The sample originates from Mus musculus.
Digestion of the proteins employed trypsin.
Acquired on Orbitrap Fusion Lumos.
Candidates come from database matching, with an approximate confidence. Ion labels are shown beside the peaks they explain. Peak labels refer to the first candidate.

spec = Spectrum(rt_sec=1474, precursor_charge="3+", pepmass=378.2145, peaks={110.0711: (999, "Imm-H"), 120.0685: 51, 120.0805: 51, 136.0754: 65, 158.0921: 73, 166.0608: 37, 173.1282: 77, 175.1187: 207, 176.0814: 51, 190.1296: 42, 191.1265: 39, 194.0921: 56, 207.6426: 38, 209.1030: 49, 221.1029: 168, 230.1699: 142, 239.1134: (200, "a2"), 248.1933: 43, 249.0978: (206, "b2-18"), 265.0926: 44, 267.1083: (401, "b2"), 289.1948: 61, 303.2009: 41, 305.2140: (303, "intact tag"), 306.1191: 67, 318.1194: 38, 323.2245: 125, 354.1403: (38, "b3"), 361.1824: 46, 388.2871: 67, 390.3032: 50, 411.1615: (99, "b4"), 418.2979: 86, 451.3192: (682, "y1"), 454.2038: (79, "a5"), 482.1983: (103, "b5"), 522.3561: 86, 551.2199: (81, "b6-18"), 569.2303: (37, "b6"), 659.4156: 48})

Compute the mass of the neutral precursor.
1131.622 Da, i.e. (m/z − 1.00728) × 3.

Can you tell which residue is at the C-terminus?
K, lysine.

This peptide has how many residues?
8 residues long.

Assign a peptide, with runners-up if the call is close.
HESGASIK[TMTpro] [99%]

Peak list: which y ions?
y1.

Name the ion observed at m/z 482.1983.
Peak at m/z 482.1983, assigned b5: the first 5 residues (HESGA), charge 1+.

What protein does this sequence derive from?
Heterogeneous nuclear ribonucleoprotein K (Hnrnpk, P61979), residues 415 to 422.

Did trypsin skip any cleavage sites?
None present.